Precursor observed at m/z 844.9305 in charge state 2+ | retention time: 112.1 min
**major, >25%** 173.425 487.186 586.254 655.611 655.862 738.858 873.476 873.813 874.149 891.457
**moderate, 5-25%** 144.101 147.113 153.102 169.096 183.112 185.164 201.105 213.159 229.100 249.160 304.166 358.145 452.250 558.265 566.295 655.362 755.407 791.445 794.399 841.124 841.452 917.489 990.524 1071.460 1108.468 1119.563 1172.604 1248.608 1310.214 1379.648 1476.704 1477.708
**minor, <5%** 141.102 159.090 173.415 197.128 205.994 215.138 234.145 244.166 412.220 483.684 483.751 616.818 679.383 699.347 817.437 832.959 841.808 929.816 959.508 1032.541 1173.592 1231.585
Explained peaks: 147.113 [y1 +K] | 234.145 [y2 +S] | 452.250 [y4 +FA] | 679.383 [y6 +QV] | 794.399 [y7 +D] | 891.457 [y8 +P] | 990.524 [y9 +V] | 1119.563 [y10 +E] | 1248.608 [y11 +E] | 1379.648 [y12 +M] | 1476.704 [y13 +P] | 738.858 [y13^2] | 213.159 [b2 +VI] | 1231.585 [y11-NH3] | 185.164 [a2] | 358.145 [PME internal] | 487.186 [PMEE internal] | 586.254 [PMEEV internal] | 1477.708 [y13 M+1]
ID: VIPMEEVPDQVFASK (prob. 0.99)
Calculated monoisotopic mass: 1687.8491 Da | Matched intensity: 42% | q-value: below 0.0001 | Order not fixed by the main ion series: V1-I2, Q10-V11, F12-A13

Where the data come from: Sample details: material: cell lysate; treatment: vehicle (DMSO); time: 4 h. Digestion of the proteins employed trypsin. Instrument used: Orbitrap Fusion.